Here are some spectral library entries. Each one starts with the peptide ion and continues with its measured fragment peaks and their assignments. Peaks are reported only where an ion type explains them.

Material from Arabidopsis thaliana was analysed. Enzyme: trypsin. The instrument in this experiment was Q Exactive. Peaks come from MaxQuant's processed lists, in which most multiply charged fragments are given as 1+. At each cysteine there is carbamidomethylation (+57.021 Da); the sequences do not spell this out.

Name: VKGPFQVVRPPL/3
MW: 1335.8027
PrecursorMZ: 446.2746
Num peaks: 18
101.071 127 imm. Q
120.081 442 imm. F
183.113 41 b4-NH3^2+
229.154 110 y2
265.161 31 b5^2+
302.149 43 int GPF
326.207 327 y3
355.245 92 int VVR
482.308 263 y4
529.310 27 b5
581.377 999 y5
610.862 70 y11-NH3^2+
657.369 133 b6
680.444 992 y6
756.439 46 b7
791.477 210 y7-NH3
808.495 51 y7
1237.738 173 y11
P(correct): 0.99

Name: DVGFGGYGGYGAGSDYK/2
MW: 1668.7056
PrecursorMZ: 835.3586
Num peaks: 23
120.081 541 imm. F
129.102 246 y1-H2O
130.087 51 y1-NH3
136.075 274 imm. Y
147.112 130 y1
177.102 296 int GF-CO
187.108 707 a2
205.098 106 int GF
215.102 456 b2
262.118 61 int GFG
272.124 693 b3
310.176 224 y2
319.138 61 int GFGG
569.252 175 y5
640.292 101 y6
697.315 476 y7
860.380 190 y8
917.394 259 y9
974.416 999 y10
1137.479 130 y11
1194.510 177 y12
1251.533 561 y13
1455.617 266 y15
P(correct): 0.99